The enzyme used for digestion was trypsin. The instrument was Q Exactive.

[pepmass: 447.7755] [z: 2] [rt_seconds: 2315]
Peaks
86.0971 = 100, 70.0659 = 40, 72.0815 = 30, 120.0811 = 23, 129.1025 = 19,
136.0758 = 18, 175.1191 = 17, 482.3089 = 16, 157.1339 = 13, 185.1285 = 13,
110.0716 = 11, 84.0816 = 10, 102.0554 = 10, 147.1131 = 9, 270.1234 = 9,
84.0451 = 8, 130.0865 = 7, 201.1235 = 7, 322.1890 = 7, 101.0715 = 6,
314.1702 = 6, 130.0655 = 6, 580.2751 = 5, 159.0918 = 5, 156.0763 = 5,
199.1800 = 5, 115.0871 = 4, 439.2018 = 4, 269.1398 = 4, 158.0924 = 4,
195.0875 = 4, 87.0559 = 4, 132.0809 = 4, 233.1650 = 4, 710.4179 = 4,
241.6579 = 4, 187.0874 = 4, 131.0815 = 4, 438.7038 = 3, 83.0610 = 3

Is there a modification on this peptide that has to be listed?
No.

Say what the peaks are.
{"y1+": 175.1191, "y4+": 482.3089, "y4++": 241.6579, "y6+": 710.4179, "b2+": 185.1285, "b3+": 314.1702, "y1-NH3+": 158.0924, "a2+": 157.1339, "imm. P": 70.0659, "imm. V": 72.0815, "imm. E-H2O": 84.0451, "imm. L/I": 86.0971, "imm. E": 102.0554}

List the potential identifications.
#1 LAEVPPLR - strong

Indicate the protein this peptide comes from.
Adenosine kinase (PANT1444_LOCUS18056, A0A7S0HYE6), residues 180 to 187.

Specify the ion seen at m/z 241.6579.
m/z 241.6579 is labelled y4++, which refers to the last 4 residues (PPLR), charge 2+.

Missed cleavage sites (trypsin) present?
Zero.

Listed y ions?
y1, y4 and y6.